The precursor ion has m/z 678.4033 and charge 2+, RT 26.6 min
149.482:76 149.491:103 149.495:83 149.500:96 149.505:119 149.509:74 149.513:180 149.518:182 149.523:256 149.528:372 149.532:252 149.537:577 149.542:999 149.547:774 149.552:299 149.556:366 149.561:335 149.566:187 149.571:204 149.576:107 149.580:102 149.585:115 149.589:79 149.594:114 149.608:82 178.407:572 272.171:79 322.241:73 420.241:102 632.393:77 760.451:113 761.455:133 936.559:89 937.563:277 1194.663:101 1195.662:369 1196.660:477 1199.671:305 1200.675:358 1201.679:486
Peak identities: y2+ +PR 272.17; y8+ 936.56; b1+ +[+304.2071]-D 420.24; b3+ +LV 632.39; b4+ +Q 760.45
Rank 1: [+304.2071]-DLVQPINPR
How sure: 90%
Molecular formula: C54[13C]7H103N15[15N]2O17
Calculated monoisotopic mass: 1354.7893 Da
Precursor mass error: +2.0 ppm
Protein match: Growth arrest-specific protein 6 (GAS6, Q14393)
Residues: 432-440
Observed mass: 1354.792 Da
Residues the ladder does not order: L2-V3, P5-N7, P8-R9

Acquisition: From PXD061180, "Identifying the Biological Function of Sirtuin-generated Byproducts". The sample analysed here came from Homo sapiens. Conditions of this sample: strain: HCT116; material: cell lysate; extract: soluble fraction after 48-58 °C heat gradient; multiplexed treatments: water control, O-acetyl-ADP-ribose, ADP-ribose, nicotinamide, NAD, AMP (1 mM each). Digestion: trypsin. Instrument = Orbitrap Fusion Lumos; fragmentation = HCD.